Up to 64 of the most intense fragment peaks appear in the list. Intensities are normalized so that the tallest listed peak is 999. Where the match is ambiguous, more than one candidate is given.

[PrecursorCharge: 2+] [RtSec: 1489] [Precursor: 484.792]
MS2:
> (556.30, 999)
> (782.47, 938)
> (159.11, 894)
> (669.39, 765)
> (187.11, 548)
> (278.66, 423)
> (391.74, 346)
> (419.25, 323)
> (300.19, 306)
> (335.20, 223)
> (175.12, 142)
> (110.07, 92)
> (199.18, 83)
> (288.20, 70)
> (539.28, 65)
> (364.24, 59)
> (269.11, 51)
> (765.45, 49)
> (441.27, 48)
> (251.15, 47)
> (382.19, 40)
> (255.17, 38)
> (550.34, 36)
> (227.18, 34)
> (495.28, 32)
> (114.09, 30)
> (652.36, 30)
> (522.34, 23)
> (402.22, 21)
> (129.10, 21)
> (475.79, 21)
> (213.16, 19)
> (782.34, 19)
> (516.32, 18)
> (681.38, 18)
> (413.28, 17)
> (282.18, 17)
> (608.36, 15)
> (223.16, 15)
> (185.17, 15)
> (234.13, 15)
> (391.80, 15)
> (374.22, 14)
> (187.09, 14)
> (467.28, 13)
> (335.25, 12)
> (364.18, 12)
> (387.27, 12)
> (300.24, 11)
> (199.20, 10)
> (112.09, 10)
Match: SVLLHMLR 99%
Modified residues: none | Chemical formula: C43H77N13O10S | Calculated mass: 967.5637 Da | Cleavages seen: 7 of 7 | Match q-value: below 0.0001 | Protein match: Methyl coenzyme M reductase, component A2 (atwA, Q6LZK7)
Assigned peaks:
556.30,y4+
782.47,y6+
159.11,a2+
669.39,y5+
187.11,b2+
278.66,y4++
391.74,y6++
419.25,y3+
300.19,b3+
335.20,y5++
175.12,y1+
110.07,immonium H
199.18,internal LL-CO
288.20,y2+
539.28,y4-NH3+
364.24,internal LLH
269.11,internal HM
765.45,y6-NH3+
441.27,y7++
251.15,internal LH
382.19,internal LHM
550.34,b5+
227.18,internal LL
495.28,internal LLHM
652.36,y5-NH3+
522.34,a5+
402.22,y3-NH3+
475.79,precursor-H2O++
213.16,internal VL
681.38,b6+
413.28,b4+
282.18,b3-H2O+
223.16,internal LH-CO
185.17,internal VL-CO
112.09,immonium R-NH3

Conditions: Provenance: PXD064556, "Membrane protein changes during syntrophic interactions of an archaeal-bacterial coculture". The study's record names Nitratidesulfovibrio vulgaris str. Hildenborough and Methanococcus maripaludis S2. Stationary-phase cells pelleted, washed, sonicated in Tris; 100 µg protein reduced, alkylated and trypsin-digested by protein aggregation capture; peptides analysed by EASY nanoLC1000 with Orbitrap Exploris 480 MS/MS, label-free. Experimental condition: material: whole cells; medium: CCMA medium, anaerobic, 37 °C; time: stationary phase. Enzyme: trypsin. Data were collected with HCD fragmentation on Orbitrap Exploris 480.